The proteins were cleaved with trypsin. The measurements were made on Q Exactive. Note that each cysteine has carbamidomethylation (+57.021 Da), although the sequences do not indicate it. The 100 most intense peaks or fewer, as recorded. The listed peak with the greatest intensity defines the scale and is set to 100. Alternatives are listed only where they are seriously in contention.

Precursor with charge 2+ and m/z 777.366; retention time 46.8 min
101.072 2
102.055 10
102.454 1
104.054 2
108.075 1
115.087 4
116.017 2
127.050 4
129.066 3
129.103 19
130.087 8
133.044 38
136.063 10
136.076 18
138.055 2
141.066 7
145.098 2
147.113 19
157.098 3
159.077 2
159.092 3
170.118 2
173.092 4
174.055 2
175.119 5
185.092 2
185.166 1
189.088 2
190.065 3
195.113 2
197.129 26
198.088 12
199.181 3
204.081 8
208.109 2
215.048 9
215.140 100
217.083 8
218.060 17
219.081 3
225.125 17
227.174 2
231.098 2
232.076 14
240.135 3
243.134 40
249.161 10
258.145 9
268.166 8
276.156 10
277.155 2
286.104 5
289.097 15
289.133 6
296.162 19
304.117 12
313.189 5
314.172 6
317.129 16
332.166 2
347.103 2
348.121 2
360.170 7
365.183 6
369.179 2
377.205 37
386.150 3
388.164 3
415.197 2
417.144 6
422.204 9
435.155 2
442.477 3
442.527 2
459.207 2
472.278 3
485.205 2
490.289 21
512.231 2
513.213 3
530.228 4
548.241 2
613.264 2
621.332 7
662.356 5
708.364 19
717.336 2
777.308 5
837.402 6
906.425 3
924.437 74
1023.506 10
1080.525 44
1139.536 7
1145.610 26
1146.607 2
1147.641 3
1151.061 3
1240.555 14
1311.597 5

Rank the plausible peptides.
ELACGVSESMLTEK (almost certain, 99%)

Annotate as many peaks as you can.
102.06,a1
104.05,imm. M
129.10,y1-H2O
130.09,y1-NH3
133.04,imm. C(cam)
147.11,y1
157.10,internal-GV
189.09,internal-SE-CO
190.07,internal-CG-CO
204.08,internal-AC-CO
215.14,a2
217.08,internal-SE
218.06,internal-CG
219.08,internal-SM
225.13,b2-H2O
231.10,internal-TE
232.08,internal-AC
243.13,b2
258.15,y2-H2O
276.16,y2
286.10,internal-SES-H2O
289.10,internal-ACG
296.16,b3-H2O
304.12,internal-SES
314.17,b3
317.13,internal-CGV
332.17,internal-SML
348.12,internal-ESM
377.21,y3
388.16,internal-ACGV
435.16,internal-SESM
472.28,y4-H2O
490.29,y4
513.21,b5-H2O
621.33,y5
708.36,y6
837.40,y7
906.43,y8-H2O
924.44,y8
1023.51,y9
1080.53,y10
1240.56,y11
1311.60,y12